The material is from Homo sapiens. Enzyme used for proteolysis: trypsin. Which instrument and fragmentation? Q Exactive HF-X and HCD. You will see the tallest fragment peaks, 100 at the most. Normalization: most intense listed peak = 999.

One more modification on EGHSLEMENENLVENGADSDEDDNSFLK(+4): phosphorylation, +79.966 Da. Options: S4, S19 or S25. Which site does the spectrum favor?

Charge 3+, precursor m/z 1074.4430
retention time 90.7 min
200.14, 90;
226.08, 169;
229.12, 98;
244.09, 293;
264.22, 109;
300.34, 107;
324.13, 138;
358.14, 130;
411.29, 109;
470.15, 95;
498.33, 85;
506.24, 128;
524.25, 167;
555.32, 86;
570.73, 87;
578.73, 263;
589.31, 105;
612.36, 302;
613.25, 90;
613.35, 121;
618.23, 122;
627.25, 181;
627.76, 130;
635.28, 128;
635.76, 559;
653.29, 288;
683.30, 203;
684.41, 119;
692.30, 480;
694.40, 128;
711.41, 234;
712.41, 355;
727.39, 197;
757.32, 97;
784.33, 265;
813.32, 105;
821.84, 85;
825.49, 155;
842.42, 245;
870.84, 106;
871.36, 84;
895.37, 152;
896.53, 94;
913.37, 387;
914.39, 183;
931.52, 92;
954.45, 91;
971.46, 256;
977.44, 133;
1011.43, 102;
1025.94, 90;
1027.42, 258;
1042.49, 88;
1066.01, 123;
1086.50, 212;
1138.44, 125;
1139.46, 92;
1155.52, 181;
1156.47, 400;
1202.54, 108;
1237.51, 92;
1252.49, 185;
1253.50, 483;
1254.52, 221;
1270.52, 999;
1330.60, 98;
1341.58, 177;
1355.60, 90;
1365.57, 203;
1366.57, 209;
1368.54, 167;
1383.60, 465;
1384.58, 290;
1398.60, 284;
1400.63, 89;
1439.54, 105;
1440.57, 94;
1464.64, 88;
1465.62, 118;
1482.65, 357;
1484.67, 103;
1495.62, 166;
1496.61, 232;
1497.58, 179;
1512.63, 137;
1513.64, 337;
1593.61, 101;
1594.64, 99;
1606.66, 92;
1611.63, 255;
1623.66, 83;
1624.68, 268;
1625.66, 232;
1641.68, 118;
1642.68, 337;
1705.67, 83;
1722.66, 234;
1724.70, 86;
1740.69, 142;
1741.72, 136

The answer is S19, corresponding to EGHSLEMENENLVENGADS(ph)DEDDNSFLK(+4). ion(s): y5 at 612.36, y7 at 842.42 and y8 at 971.46 | fits: S19 | does not fit: S25. The ion evidence from b11++ at 635.76, b12++ at 692.30 and y10 at 1253.50 matches a modified S19 and not a modification on S4.

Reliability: very strong
Fragment assignments: EN-H2O internal 226.08, VE internal 229.12, EN internal 244.09, y2 264.22, b3 324.13, NEN internal 358.14, y3 411.29, y4 498.33, b5-H2O 506.24, b5 524.25, b10++ 578.73, y5 612.36, y10-H2O++ 618.23, y10++ 627.25, b6-H2O 635.28, b11++ 635.76, b6 653.29, b12-H2O++ 683.30, b12++ 692.30, y6 727.39, b7 784.33, y7 842.42, b8-H2O 895.37, b8 913.37, y8-NH3 954.45, y8 971.46, b9 1027.42, y9 1086.50, b10-H2O 1138.44, y10-H3PO4 1155.52, b10 1156.47, b11-H2O 1252.49, y10 1253.50, b11 1270.52, y12-H3PO4 1341.58, b12-H2O 1365.57, b12-NH3 1366.57, y11 1368.54, b12 1383.60, y13-H3PO4 1398.60, y25-H3PO4++ 1400.63, y12 1439.54, y25-H2O++ 1440.57, b13-H2O 1464.64, b13-NH3 1465.62, b13 1482.65, y14-H3PO4 1512.63, y14-NH3 1593.61, b14-NH3 1594.64, y15-H3PO4 1641.68, y15-NH3 1722.66